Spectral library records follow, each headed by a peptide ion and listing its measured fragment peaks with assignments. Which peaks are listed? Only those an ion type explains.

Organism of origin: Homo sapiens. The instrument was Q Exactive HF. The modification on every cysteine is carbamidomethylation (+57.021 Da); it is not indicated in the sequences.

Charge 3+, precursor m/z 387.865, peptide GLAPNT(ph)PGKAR
mz[143.118] = 100.0 (a2)
mz[158.092] = 6.2 (y1-NH3)
mz[171.113] = 39.8 (b2)
mz[175.119] = 27.0 (y1)
mz[184.108] = 6.5 (PN-CO internal)
mz[212.103] = 10.1 (PN internal)
mz[306.185] = 34.7 (y6-H3PO4^2+)
mz[363.206] = 13.1 (y7-H3PO4^2+)
mz[411.733] = 16.1 (y8-H3PO4^2+)
mz[431.271] = 7.7 (y4)
mz[447.251] = 14.3 (y9-H3PO4^2+)
mz[460.721] = 19.8 (y8^2+)
mz[528.326] = 51.3 (y5)
mz[611.365] = 15.9 (y6-H3PO4)
mz[725.402] = 24.7 (y7-H3PO4)
Estimated probability: 99%

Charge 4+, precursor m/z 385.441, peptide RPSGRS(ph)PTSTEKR
mz[102.055] = 24.0 (Imm-E)
mz[112.087] = 35.5 (Imm-R-NH3)
mz[157.108] = 13.0 (y1-H2O)
mz[158.092] = 11.7 (y1-NH3)
mz[175.119] = 100.0 (y1)
mz[207.627] = 14.0 (y3-H2O^2+)
mz[254.161] = 50.5 (b2)
mz[277.661] = 20.2 (b5^2+)
mz[286.187] = 11.6 (y2-NH3)
mz[303.214] = 82.4 (y2)
mz[312.172] = 92.9 (b6-H3PO4^2+)
mz[360.699] = 10.5 (b7-H3PO4^2+)
mz[360.947] = 25.5 (prec-H3PO4^4+)
mz[361.160] = 16.2 (b6^2+)
mz[361.197] = 17.0 (y6^2+)
mz[411.222] = 14.7 (b8-H3PO4^2+)
mz[414.246] = 13.8 (y3-H2O)
mz[432.257] = 56.1 (y3)
mz[451.205] = 18.6 (b8-H2O^2+)
mz[454.739] = 12.2 (b9-H3PO4^2+)
mz[515.294] = 24.1 (y4-H2O)
mz[533.305] = 29.5 (y4)
mz[620.336] = 32.2 (y5)
mz[721.385] = 27.5 (y6)
Estimated probability: 90%
Alternative assignments: RPS(ph)GRSPTSTEKR (5%)

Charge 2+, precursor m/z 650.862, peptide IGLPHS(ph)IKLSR
mz[110.072] = 13.7 (Imm-H)
mz[112.087] = 4.1 (Imm-R-NH3)
mz[171.113] = 11.1 (b2)
mz[175.119] = 13.4 (y1)
mz[207.124] = 6.3 (PH-CO internal)
mz[235.119] = 42.4 (PH internal)
mz[262.151] = 11.1 (y2)
mz[284.197] = 6.3 (b3)
mz[375.235] = 10.6 (y3)
mz[411.751] = 23.7 (y7-H3PO4^2+)
mz[460.277] = 100.0 (y8-H3PO4^2+)
mz[460.739] = 9.0 (y7^2+)
mz[503.329] = 9.6 (y4)
mz[509.266] = 53.3 (y8^2+)
mz[516.820] = 6.6 (y9-H3PO4^2+)
mz[518.308] = 4.3 (b5)
mz[545.328] = 9.9 (y10-H3PO4^2+)
mz[565.807] = 4.2 (y9^2+)
mz[594.317] = 4.8 (y10^2+)
mz[601.872] = 51.3 (prec-H3PO4^2+)
mz[616.415] = 10.9 (y5)
mz[685.435] = 60.6 (y6-H3PO4)
mz[700.415] = 4.1 (b7-H3PO4)
mz[783.413] = 11.2 (y6)
mz[822.495] = 21.7 (y7-H3PO4)
mz[919.547] = 48.7 (y8-H3PO4)
mz[1017.529] = 9.4 (y8)
Estimated probability: 99%

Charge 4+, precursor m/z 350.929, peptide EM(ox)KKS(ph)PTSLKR
mz[102.055] = 21.3 (a1)
mz[112.087] = 48.4 (Imm-R-NH3)
mz[175.119] = 100.0 (y1)
mz[234.482] = 16.3 (y6^3+)
mz[303.214] = 43.2 (y2)
mz[326.435] = 37.4 (prec-H3PO4^4+)
mz[326.687] = 17.9 (prec-H3PO4^4+ iso1)
mz[385.729] = 21.2 (y7-H3PO4^2+)
mz[416.296] = 24.4 (y3)
mz[503.327] = 33.0 (y4)
mz[604.380] = 39.7 (y5)
Estimated probability: 98%